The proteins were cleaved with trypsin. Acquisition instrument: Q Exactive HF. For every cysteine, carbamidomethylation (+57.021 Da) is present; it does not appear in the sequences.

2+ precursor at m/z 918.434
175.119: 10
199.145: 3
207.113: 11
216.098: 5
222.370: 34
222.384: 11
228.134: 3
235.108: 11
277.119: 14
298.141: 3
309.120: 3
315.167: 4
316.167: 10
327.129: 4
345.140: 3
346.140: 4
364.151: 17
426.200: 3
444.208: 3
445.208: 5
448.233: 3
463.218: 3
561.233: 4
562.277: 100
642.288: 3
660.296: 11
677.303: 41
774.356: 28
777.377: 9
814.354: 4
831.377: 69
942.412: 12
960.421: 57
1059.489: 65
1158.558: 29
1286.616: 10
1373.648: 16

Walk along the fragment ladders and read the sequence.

Charge 2+ and m/z 918.434 put the neutral mass of the precursor at 1834.853 Da.

y series, reading in from the C-terminus, initial value water plus a proton (19.018):
y1 175.119: +156.101 = R
y3 448.233: +273.114 = a gap, perhaps C(+57.02) + L/I, or S + W
y 562.277: +114.044 = possibly N, or G + G
y 677.303: +115.026 = possibly D
y 774.356: +97.053 = P
y 831.377: +57.021 = G
y 960.421: +129.044 = E
y 1059.489: +99.068 = V
y 1158.558: +99.069 = V
y 1286.616: +128.058 = Q
y 1373.648: +87.032 = S
Step from the last y ion to MH+: 462.21 = an unresolved gap

Here is the b series, read from the N-terminus and starting from a proton (1.007):
b 463.218: +462.211 = an unresolved gap
b 777.377: +314.159 = a gap, perhaps K + W

Result: <gap 462.211>SQVVEGP<gap 115.026><gap 114.044><gap 273.114>R, incomplete where a mass is shown.

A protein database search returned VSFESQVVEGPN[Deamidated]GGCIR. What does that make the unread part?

- VSFE: calculated 462.211, observed 462.211
- N[Deamidated]: calculated 115.027, observed 115.026
- GG: calculated 114.043, observed 114.044
- C[Carbamidomethyl]I: calculated 273.115, observed 273.114
The whole peptide comes to 1834.852 Da, against 1834.853 measured.

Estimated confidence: 99%
Peak identities: 175.119 (y1), 199.145 (internal-VV), 207.113 (internal-SF-28), 216.098 (internal-SQ), 228.134 (internal-QV), 235.108 (internal-SF), 277.119 (internal-FE), 315.167 (internal-SQV), 316.167 (b3-18), 327.129 (internal-GPN[Deamidated]G), 345.140 (internal-ESQ), 346.140 (internal-SFE-18), 364.151 (internal-SFE), 444.208 (internal-ESQV), 445.208 (b4-18), 448.233 (y3), 463.218 (b4), 562.277 (y5), 660.296 (b6-18), 677.303 (y6), 774.356 (y7), 777.377 (b7), 814.354 (y8-17), 831.377 (y8), 942.412 (y9-18), 960.421 (y9), 1059.489 (y10), 1158.558 (y11), 1286.616 (y12), 1373.648 (y13)